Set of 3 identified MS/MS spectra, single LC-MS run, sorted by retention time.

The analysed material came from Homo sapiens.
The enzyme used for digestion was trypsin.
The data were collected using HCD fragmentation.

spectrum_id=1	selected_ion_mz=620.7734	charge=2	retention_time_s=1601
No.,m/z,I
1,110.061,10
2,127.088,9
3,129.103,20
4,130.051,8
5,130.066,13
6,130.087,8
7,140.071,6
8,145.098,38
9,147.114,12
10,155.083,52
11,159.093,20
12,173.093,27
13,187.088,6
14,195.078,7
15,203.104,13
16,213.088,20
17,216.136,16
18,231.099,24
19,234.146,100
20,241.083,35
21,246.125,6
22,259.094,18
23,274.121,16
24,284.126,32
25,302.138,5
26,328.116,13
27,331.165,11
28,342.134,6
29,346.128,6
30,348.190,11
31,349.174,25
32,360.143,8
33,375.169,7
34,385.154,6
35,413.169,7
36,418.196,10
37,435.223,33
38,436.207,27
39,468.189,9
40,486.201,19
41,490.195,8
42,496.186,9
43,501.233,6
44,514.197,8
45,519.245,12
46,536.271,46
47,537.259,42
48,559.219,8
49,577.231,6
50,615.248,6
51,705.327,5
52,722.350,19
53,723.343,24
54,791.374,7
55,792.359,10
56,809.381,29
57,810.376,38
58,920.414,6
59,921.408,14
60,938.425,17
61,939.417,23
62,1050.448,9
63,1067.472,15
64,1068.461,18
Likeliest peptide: ATEESWTSN[+0.9840]SK [almost certain, 99%]
Peak identities:
- y1-H2O, 129.103
- y1-NH3, 130.087
- a2, 145.098
- y1, 147.114
- b2-H2O, 155.083
- immonium W, 159.093
- b2, 173.093
- int TE-CO, 203.104
- int TE-H2O, 213.088
- y2-H2O, 216.136
- int TE, 231.099
- y2, 234.146
- int EE-H2O, 241.083
- int SW-CO, 246.125
- int EE, 259.094
- int SW, 274.121
- b3-H2O, 284.126
- b3, 302.138
- int EES-H2O, 328.116
- y3-H2O, 331.165
- int TEE-H2O, 342.134
- int EES, 346.128
- y3, 349.174
- int TEE, 360.143
- int SWT, 375.169
- b4-H2O, 413.169
- y4-H2O, 418.196
- y4, 436.207
- int WTSN[+0.9840], 490.195
- y5-H2O, 519.245
- y5, 537.259
- y6-H2O, 705.327
- y6, 723.343
- y7-H2O, 792.359
- y7, 810.376
- y8-H2O, 921.408
- y8, 939.417
- y9-H2O, 1050.448
- y9, 1068.461

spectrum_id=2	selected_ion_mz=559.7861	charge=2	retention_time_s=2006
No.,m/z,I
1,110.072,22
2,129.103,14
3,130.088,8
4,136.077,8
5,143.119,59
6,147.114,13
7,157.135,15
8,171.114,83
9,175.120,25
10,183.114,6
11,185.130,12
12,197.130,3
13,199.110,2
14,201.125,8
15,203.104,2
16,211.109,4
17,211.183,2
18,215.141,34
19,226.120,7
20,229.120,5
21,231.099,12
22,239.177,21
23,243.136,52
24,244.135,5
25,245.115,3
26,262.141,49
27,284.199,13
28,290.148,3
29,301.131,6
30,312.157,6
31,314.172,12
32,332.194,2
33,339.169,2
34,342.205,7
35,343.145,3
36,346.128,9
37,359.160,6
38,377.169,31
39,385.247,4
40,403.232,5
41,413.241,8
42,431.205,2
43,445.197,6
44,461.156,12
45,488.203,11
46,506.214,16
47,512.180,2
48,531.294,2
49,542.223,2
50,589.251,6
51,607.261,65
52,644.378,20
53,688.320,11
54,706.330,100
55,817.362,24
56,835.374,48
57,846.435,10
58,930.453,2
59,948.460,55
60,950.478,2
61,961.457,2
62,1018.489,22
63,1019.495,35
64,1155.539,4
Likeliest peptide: VALEVTEDN[+0.9840]K [almost certain, 99%]
Peak identities:
- y1-H2O, 129.103
- y1-NH3, 130.088
- a2, 143.119
- y1, 147.114
- int AL-CO, 157.135
- b2, 171.114
- int VT-H2O, 183.114
- int AL, 185.130
- int VT, 201.125
- int TE-CO, 203.104
- int EV-H2O, 211.109
- int LE-CO, 215.141
- int EV, 229.120
- int TE, 231.099
- int LE, 243.136
- y2-NH3, 245.115
- y2, 262.141
- b3, 284.199
- int ALE, 314.172
- int LEV, 342.205
- int TED, 346.128
- y3-H2O, 359.160
- y3, 377.169
- a4, 385.247
- b4, 413.241
- int VTED, 445.197
- int TEDN[+0.9840], 461.156
- y4-H2O, 488.203
- y4, 506.214
- y5-H2O, 589.251
- y5, 607.261
- y6-H2O, 688.320
- y6, 706.330
- y7-H2O, 817.362
- y7, 835.374
- y8-H2O, 930.453
- y8, 948.460
- y9, 1019.495

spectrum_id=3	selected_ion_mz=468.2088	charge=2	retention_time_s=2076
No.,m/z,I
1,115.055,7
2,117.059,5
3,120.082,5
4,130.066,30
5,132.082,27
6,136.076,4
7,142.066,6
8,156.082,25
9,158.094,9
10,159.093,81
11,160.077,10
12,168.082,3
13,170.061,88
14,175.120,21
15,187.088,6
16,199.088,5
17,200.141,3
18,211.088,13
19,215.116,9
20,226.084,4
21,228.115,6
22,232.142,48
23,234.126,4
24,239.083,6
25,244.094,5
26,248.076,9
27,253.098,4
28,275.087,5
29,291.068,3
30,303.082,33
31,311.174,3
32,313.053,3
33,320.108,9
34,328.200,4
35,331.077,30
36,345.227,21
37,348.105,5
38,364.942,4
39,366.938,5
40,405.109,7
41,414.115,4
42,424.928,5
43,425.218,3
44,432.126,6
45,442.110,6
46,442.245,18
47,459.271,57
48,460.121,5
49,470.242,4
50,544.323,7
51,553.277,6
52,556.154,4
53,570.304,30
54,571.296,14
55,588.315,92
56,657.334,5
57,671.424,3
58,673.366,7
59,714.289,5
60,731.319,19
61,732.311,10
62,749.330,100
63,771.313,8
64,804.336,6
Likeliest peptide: WC[+57.0215]EN[+0.9840]IGR [highly likely, 85%]; WC[+57.0215]ENIGR via the M+1 peak [less likely, 10%]
Peak identities, taking the likeliest candidate:
- y1-NH3, 158.094
- immonium W, 159.093
- y1, 175.120
- y2-NH3, 215.116
- y2, 232.142
- y3-NH3, 328.200
- y3, 345.227
- int C[+57.0215]EN[+0.9840], 405.109
- y6-H2O, 731.319
- y6-NH3, 732.311
- y6, 749.330